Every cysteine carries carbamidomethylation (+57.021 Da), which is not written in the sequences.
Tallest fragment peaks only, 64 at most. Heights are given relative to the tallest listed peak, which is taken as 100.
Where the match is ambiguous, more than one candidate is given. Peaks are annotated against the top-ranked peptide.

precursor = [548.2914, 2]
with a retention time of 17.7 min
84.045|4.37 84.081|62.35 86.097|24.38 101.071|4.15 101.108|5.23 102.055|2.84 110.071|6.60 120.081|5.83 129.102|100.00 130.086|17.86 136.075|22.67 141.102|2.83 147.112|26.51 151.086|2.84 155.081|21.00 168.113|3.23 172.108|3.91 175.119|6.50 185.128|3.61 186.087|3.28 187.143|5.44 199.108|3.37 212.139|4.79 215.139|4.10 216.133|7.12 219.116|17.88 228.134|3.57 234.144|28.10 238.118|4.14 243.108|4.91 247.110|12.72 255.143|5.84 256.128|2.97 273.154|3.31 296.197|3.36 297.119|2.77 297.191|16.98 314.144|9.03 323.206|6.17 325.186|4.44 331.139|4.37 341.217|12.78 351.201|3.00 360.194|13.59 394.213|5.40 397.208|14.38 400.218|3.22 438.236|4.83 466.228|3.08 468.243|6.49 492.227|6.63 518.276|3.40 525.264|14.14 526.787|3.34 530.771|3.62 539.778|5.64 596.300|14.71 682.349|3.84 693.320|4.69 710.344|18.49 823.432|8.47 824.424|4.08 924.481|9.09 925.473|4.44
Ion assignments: 147.112 y1+ +K, 234.144 y2+ +S, 397.208 y3+ +Y, 468.243 y4+ +A, 525.264 y5+ +G, 596.300 y6+ +A, 710.344 y7+ +N, 823.432 y8+ +L, 924.481 y9+ +T, 172.108 b1+ +[Carbamyl]-K, 273.154 b2+ +T, 129.102 y1-H2O+, 130.086 y1-NH3+, 216.133 y2-H2O+, 693.320 y7-NH3+, 255.143 b2-H2O+, 256.128 b2-NH3+, 682.349 b7-NH3+, 466.228 b9-H2O++, 539.778 precursor-NH3++, 243.108 int(NAG), 314.144 int(NAGA), 400.218 int(TLNA), 84.081 Imm-K-NH3, 86.097 Imm-L/I, 101.108 Imm-K, 136.075 Imm-Y
Putative IDs:
  [Carbamyl]-KTLNAGAYSK (prob. 99%)
Theoretical neutral mass: 1094.5720 Da
Bonds covered: 9 of 9
Protein: Palmitoyl-protein thioesterase 1 (PPT1, P50897)
Organism: Homo sapiens
Residues whose order the peaks leave open: none

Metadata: The sample was taken from Homo sapiens. Conditions of this sample: material: lung tissue; clinical group: adjacent non-tumor lung; method: label-free LC-MS/MS, Q Exactive, basic reversed-phase fractionation; fraction: bRPLC fraction 04. Digestion of the proteins employed trypsin. Fragmentation: HCD.